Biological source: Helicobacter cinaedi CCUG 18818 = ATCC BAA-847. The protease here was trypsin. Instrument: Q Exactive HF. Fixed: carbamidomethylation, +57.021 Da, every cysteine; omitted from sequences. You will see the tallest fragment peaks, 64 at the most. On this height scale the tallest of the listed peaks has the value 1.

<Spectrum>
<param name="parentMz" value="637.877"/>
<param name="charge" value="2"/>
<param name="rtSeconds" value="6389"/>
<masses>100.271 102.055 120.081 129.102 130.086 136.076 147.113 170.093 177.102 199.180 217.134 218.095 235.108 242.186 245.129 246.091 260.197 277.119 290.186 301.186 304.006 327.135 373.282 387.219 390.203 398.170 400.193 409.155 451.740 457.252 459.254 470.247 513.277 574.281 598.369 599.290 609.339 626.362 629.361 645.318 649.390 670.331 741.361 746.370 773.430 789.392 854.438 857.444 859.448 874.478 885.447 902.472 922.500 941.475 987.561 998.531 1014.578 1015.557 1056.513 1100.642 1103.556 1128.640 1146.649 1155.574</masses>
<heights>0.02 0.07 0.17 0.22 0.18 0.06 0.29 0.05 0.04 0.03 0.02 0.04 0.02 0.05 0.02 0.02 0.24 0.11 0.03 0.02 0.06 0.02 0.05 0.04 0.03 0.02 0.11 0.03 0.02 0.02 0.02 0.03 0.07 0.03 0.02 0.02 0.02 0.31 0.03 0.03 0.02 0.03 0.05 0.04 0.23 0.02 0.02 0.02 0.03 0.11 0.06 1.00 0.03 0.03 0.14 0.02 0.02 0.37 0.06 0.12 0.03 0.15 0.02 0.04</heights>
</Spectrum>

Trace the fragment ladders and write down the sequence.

Given a precursor m/z of 637.877 and a charge of 2+, the neutral mass equals 1273.739 Da.

Starting from water plus a proton (19.018), the y series reads from the C-terminus:
y1 147.113: +128.095 = K
y2 260.197: +113.084 = L/I
y3 373.282: +113.085 = L/I
y5 649.390: +276.108 = a gap that fits E + F (order open)
Difference between MH+ and the last y ion: 625.36 = residues not identified by this step

b ladder as read from the N-terminus, with a proton (1.007) as the base:
b? 400.193: +399.186 = residues not identified by this step
b? 513.277: +113.084 = L/I
b? 626.362: +113.085 = L/I
b? 773.430: +147.068 = F
b? 902.472: +129.042 = E
b? 1015.557: +113.085 = L/I
b? 1128.640: +113.083 = L/I
Final b -> MH+ less water: 128.10 = K

That gives <gap 399.186>LLFELLK; these steps do not settle the rest. L = Leu or Ile.

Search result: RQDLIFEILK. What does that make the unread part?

Gap 399.186 -> RQD (399.187)
Total: 1273.739 Da calculated, 1273.739 Da from the precursor.

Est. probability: 99%
Matched peaks: [(102.055, "immonium E"), (120.081, "immonium F"), (129.102, "y1-H2O"), (130.086, "y1-NH3"), (147.113, "y1"), (242.186, "y2-H2O"), (260.197, "y2"), (277.119, "int FE"), (373.282, "y3"), (387.219, "b6 2+"), (390.203, "int IFE"), (400.193, "b3"), (451.740, "b7 2+"), (513.277, "b4"), (598.369, "a5"), (609.339, "b5-NH3"), (626.362, "b5"), (629.361, "precursor-NH3 2+"), (649.390, "y5"), (773.430, "b6"), (874.478, "a7"), (885.447, "b7-NH3"), (902.472, "b7"), (987.561, "a8"), (998.531, "b8-NH3"), (1015.557, "b8"), (1100.642, "y9-H2O"), (1128.640, "b9")]